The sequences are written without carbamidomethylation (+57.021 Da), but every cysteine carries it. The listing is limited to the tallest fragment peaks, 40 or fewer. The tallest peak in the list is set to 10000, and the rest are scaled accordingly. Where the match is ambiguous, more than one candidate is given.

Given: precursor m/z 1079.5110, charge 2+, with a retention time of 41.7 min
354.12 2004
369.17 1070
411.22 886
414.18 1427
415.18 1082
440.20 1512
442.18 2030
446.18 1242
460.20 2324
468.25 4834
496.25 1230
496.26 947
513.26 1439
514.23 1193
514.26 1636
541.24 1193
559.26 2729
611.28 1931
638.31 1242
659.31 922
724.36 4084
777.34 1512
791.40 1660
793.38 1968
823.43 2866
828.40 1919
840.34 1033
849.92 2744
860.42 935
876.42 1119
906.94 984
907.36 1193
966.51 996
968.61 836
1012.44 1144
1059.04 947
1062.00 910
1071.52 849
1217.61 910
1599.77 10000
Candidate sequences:
- ELGCVPTADSYAAVIDASYR: 90%
Modified residues: only the fixed ones
Chemical formula: C93H144N24O33S
Precursor error: +1.2 ppm
Source protein: Pentacotripeptide-repeat region of PRORP domain-containing protein (CHLRE_09g412150v5, A0A2K3DFQ8)
Precursor neutral mass: 2157.007 Da
Order not fixed by the main ion series: E1-C4, P6-A8, D9-A13, A17-R20
Peak assignments:
mz,ion
1599.77,y15
724.36,y6
823.43,y7
849.92,y16 2+
559.26,b5
460.20,b4
442.18,b4-H2O
611.28,y5
828.40,b8
791.40,y15-H2O 2+
414.18,int(GCVP)
496.25,y4
541.24,b5-H2O
1012.44,b10-H2O

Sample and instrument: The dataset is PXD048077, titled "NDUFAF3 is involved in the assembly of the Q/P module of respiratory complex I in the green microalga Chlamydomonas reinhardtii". This sample is of Chlamydomonas reinhardtii origin. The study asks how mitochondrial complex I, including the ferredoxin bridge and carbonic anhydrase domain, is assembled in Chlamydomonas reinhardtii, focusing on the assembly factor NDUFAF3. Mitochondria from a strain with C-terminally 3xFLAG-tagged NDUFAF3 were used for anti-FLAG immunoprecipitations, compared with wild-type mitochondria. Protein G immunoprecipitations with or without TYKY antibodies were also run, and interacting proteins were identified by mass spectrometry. Sample details: material: purified mitochondria; extract: immunoprecipitation eluate. Protein cleavage by trypsin. Acquisition instrument: Q Exactive.